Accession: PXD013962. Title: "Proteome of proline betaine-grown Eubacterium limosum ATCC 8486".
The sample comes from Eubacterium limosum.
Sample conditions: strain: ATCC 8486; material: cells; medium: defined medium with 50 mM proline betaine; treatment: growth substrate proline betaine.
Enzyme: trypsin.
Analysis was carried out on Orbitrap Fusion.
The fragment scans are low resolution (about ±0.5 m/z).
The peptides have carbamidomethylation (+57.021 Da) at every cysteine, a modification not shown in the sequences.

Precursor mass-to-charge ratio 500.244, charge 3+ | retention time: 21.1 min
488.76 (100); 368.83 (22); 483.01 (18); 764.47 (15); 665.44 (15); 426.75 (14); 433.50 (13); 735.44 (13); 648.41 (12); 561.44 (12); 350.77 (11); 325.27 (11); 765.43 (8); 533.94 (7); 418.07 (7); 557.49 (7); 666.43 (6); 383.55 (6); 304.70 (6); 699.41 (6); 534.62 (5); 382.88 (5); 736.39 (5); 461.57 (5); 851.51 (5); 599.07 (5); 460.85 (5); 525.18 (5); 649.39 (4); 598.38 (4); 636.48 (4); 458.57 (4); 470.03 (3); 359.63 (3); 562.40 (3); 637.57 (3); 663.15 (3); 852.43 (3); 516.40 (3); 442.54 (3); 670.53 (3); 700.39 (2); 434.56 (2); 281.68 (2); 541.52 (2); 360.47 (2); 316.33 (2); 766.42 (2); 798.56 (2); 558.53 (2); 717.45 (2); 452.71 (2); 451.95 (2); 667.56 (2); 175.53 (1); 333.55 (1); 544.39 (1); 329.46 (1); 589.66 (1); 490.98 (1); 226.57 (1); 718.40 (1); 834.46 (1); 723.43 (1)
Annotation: 433.50 = y3+; 561.44 = y4+; 648.41 = y5+; 735.44 = y6+; 665.44 = b5+; 764.47 = b6+; 382.88 = b6++; 851.51 = b7+; 470.03 = b8++; 533.94 = b9++; 598.38 = b10++; 434.56 = y3+ 13C; 562.40 = y4+ 13C; 649.39 = y5+ 13C; 666.43 = b5+ 13C; 736.39 = y6+ 13C; 765.43 = b6+ 13C; 852.43 = b7+ 13C
Suggested sequence: KPYFEVSSQEER
Reliability: confident
Chemical formula: C66H99N17O23
Matched intensity: 32%
Bonds covered: 6 of 11
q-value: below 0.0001